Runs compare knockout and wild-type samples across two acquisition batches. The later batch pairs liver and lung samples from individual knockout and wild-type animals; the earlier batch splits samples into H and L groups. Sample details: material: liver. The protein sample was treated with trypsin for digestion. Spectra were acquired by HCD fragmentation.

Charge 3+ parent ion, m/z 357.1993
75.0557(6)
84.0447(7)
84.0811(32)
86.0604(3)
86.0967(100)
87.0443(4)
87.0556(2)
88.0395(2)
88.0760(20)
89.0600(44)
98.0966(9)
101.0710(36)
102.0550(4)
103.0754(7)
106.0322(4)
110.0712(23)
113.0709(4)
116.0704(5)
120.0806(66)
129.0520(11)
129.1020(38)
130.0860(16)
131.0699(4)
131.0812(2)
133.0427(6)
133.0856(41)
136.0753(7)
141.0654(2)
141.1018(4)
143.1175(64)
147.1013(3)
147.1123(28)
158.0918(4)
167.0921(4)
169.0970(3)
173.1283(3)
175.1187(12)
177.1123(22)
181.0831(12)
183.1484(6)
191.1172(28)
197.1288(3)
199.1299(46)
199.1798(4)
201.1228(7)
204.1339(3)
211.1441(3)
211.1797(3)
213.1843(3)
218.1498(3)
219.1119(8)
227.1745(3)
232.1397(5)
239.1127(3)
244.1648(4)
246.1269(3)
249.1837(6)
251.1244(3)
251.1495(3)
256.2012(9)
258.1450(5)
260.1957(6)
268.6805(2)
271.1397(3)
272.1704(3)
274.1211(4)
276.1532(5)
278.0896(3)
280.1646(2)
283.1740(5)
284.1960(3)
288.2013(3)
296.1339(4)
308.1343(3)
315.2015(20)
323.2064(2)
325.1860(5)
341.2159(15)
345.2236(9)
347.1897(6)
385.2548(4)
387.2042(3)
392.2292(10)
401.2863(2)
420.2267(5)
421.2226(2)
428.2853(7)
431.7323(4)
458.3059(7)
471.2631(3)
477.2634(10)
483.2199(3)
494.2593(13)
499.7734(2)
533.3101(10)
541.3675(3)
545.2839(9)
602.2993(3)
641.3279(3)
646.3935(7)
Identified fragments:
147.11,y1+ +K
260.20,y2+ +I
420.23,y3+ +C[+57.0215]
533.31,y4+ +L
646.39,y5+ +I
392.23,y6++ +H
471.26,y8++ +GT
129.10,y1-H2O+
130.09,y1-NH3+
101.07,a1+
158.09,a2+
296.13,int. GTH
387.20,int. ILC[+57.0215]
84.08,imm. K-NH3
86.10,imm. L/I
110.07,imm. H
133.04,imm. C(cam)
Plausible peptides:
1. [+57.0215]-AGTHILC[+57.0215]IK (prob. 50%)
2. AGTH[+57.0215]ILC[+57.0215]IK (prob. 15%)
Measured neutral mass: 1068.576 Da